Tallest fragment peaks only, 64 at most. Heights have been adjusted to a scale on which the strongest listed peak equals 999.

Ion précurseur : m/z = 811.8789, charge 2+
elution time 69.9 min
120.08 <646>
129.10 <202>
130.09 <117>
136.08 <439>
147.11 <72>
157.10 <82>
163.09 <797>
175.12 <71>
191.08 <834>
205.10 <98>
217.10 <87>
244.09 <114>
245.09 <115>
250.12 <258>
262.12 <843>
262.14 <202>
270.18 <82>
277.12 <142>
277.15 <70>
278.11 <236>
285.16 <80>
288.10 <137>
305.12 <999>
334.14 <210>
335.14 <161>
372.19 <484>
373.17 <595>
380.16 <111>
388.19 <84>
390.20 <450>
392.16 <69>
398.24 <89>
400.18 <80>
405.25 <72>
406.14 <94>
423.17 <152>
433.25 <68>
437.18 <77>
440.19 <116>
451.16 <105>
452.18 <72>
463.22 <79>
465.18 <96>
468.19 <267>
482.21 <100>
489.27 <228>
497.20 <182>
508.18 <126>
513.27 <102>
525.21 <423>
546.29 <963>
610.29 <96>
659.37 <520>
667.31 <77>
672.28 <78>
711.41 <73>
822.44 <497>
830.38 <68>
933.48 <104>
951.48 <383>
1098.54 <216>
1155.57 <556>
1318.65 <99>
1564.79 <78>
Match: [Carbamyl]-FNYGFEYLGVQDK
Assignment confidence: 0.99
Theoretical neutral mass: 1621.7413 Da | Precursor error: +1.2 ppm | Matched intensity: 83% | Protein: Cytoplasmic dynein 1 heavy chain 1 (DYNC1H1, Q14204) | Residues: 1866-1878 | Organism: Homo sapiens | Residues the ladder does not order: none
Assigned peaks:
120.08,Imm-F
129.10,y1-H2O
130.09,y1-NH3
136.08,Imm-Y
147.11,y1
157.10,internal GV
163.09,a1
191.08,b1
205.10,internal GF
244.09,internal QD
250.12,internal NY-CO
262.14,y2
270.18,internal LGV
277.12,internal FE
277.15,internal YL
278.11,internal NY
285.16,internal GVQ
288.10,b2-NH3
305.12,b2
334.14,internal GFE
335.14,internal NYG
372.19,y3-H2O
373.17,y3-NH3
390.20,y3
398.24,internal LGVQ
400.18,internal GVQD
433.25,internal YLGV
440.19,a3
451.16,b3-NH3
463.22,internal EYLG
468.19,b3
482.21,internal NYGF
489.27,y4
497.20,internal YGFE
508.18,b4-NH3
525.21,b4
546.29,y5
659.37,y6
672.28,b5
822.44,y7
933.48,y8-H2O
951.48,y8
1098.54,y9
1155.57,y10

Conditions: The biological source of the sample is Homo sapiens. Sample details: clinical group: histologically normal; time: adult; material: monocytes; extract: basic reversed-phase peptide fractionation; method: basic reversed-phase fractionation, LTQ Orbitrap Elite; fraction: 22. Digest: trypsin. Spectra were acquired by HCD fragmentation.